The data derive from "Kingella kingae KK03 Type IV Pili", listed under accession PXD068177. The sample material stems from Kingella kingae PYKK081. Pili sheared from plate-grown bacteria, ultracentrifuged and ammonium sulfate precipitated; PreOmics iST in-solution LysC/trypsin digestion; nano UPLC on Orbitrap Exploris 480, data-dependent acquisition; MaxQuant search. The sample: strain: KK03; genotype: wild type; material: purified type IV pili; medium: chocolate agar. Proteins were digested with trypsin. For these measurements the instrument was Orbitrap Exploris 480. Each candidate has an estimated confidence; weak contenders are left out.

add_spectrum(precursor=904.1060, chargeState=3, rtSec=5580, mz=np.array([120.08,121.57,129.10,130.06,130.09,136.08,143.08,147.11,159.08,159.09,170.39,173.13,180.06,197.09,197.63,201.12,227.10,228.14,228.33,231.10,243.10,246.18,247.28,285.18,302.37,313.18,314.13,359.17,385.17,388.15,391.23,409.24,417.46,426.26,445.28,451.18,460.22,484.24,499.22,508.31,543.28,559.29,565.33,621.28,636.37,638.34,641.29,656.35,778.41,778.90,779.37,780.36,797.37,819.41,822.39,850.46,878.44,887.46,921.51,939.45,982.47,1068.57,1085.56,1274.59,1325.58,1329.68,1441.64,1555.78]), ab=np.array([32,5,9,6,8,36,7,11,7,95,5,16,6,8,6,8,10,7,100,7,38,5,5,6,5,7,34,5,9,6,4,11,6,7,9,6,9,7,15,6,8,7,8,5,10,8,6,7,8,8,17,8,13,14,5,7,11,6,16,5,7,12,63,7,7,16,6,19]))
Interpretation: SIYGVGASYEQPEGGFFADVAGVYVK
How sure: 90%
Other possibilities: none in contention
Mods: none; Mass error: -0.0 ppm; Matched intensity: 30%; Bond coverage: 12 of 25; Observed mass: 2709.296 Da
Annotated peaks: 147.11 -> y1, 246.18 -> y2, 409.24 -> y3, 508.31 -> y4, 565.33 -> y5, 636.37 -> y6, 850.46 -> y8, 921.51 -> y9, 1068.57 -> y10, 1329.68 -> y13, 1555.78 -> y15, 778.41 -> y15++, 201.12 -> b2, 129.10 -> y1-H2O, 130.09 -> y1-NH3, 391.23 -> y3-H2O, 656.35 -> y13-H2O++, 559.29 -> b6-H2O, 173.13 -> a2, 228.14 -> int VGA, 451.18 -> int ASYE, 120.08 -> F immonium, 136.08 -> Y immonium